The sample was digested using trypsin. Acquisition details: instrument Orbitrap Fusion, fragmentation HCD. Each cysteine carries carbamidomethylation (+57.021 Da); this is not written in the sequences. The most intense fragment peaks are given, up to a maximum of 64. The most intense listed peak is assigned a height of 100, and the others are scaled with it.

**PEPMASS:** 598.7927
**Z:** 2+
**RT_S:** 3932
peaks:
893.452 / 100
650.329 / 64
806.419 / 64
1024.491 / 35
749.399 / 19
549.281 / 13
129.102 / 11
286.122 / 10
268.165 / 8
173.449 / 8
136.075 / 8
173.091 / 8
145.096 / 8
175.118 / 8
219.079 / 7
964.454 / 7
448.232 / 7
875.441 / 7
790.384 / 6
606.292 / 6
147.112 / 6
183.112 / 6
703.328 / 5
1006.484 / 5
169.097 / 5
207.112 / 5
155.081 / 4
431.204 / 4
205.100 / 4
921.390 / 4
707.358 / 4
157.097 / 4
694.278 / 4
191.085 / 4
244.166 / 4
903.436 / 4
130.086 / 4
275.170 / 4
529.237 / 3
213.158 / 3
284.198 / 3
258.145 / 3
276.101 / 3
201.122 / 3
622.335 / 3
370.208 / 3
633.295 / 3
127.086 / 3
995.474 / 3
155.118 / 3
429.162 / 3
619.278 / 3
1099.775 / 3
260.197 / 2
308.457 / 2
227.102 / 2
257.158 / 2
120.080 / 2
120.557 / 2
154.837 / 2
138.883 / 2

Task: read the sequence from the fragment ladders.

At charge 2+, a precursor m/z of 598.7927 gives a neutral mass of 1195.571 Da.

The y ions, taken from the C-terminus, build up from water plus a proton (19.018):
y1 175.118: +156.100 = R
y3 448.232: +273.114 = a gap that may be C(+57.02) + L/I, or S + W (this step gives no order)
y4 549.281: +101.049 = T
y5 650.329: +101.048 = T
y6 749.399: +99.070 = V
y7 806.419: +57.020 = G
y8 893.452: +87.033 = S
y9 1024.491: +131.039 = M
Intact peptide (MH+) less the final y ion: 172.09 = a gap that may be A + T (this step gives no order)

From these steps alone: {172.09}MSGVTT{273.114}R.

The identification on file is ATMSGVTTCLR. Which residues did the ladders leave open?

AT weighs 172.085, for the gap of 172.09.
C(cam)L weighs 273.115, for the gap of 273.114.
The whole peptide comes to 1195.569 Da, against 1195.571 measured.

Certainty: confident
Fragment matches:
y1	175.118
y3	448.232
y4	549.281
y5	650.329
y6	749.399
y7	806.419
y8	893.452
y9	1024.491
b2	173.091
y3-NH3	431.204
y5-NH3	633.295
y8-H2O	875.441
y9-H2O	1006.484
b2-H2O	155.081
b3-H2O	286.122
a2	145.096
GV-CO internal	129.102
GV internal	157.097
VT-H2O internal	183.112
MS-CO internal	191.085
VT internal	201.122
MS internal	219.079
GVT internal	258.145
MSG internal	276.101